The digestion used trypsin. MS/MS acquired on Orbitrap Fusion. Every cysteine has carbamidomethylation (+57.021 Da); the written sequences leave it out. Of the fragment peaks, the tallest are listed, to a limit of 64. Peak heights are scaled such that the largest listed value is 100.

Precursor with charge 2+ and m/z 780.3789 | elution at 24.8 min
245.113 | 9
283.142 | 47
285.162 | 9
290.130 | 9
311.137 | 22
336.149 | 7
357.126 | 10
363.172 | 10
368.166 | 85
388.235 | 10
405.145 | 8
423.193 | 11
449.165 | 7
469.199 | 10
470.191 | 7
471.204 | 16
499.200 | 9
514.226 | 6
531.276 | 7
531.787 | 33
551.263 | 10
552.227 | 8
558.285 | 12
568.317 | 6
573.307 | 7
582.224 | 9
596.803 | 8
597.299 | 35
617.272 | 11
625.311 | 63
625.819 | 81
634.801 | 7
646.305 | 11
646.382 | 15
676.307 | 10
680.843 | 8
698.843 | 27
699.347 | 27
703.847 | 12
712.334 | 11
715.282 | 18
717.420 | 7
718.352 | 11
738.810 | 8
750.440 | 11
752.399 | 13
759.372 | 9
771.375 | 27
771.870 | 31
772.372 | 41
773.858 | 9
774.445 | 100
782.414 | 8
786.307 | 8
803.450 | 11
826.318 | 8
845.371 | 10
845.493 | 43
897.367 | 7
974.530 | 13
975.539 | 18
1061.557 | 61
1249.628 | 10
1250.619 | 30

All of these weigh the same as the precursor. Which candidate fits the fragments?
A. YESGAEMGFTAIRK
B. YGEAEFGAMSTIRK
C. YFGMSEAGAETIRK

C = YFGMSEAGAETIRK. A count of matched b and y ions gives 1 for A, 1 for B and 16 for C.

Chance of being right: 99%
Peak labels:
y5 646.382
y6 717.420
y7 774.445
y8 845.493
y9 974.530
y10 1061.557
y10²⁺ 531.276
y11²⁺ 596.803
y12 1249.628
y12²⁺ 625.311
y13²⁺ 698.843
b2 311.137
b3 368.166
b4 499.200
b6 715.282
b7 786.307
a2 283.142
a4 471.204
precursor-H2O²⁺ 771.375
precursor-NH3²⁺ 771.870
internal GMSE 405.145
y13²⁺ iso1 699.347
precursor-NH3²⁺ iso1 772.372